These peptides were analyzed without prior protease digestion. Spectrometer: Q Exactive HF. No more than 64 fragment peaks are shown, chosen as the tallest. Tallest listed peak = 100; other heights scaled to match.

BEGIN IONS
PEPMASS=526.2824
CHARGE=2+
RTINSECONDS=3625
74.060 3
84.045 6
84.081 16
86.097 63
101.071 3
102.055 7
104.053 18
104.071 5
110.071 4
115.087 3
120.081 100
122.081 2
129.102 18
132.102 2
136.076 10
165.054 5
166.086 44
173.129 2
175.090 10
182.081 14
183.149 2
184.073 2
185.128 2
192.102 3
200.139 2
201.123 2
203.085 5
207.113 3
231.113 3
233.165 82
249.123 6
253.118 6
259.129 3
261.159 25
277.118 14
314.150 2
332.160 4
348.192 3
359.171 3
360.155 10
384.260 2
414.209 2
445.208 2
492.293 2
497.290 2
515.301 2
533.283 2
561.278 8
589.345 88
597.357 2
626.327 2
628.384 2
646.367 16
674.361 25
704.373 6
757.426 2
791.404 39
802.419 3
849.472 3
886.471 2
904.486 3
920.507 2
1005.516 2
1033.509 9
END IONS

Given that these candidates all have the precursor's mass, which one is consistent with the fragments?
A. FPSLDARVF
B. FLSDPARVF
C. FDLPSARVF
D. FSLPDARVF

Option: B; peptide: FLSDPARVF.

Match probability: 99%
Fragment annotation:
immonium L/I	86.097
immonium F	120.081
y1	166.086
internal LS-CO	173.129
internal LS	201.123
a2	233.165
b2	261.159
b3	348.192
b4-H2O	445.208
y4	492.293
y5	589.345
y6	704.373
y7	791.404
b8	886.471
y8	904.486
Probable second peptide in the scan: MAAKILEEF, 2+, precursor 526.28. Ions: b2 203.085, b5 515.301, b6 628.384, b7 757.426, y7 849.472, y8 920.507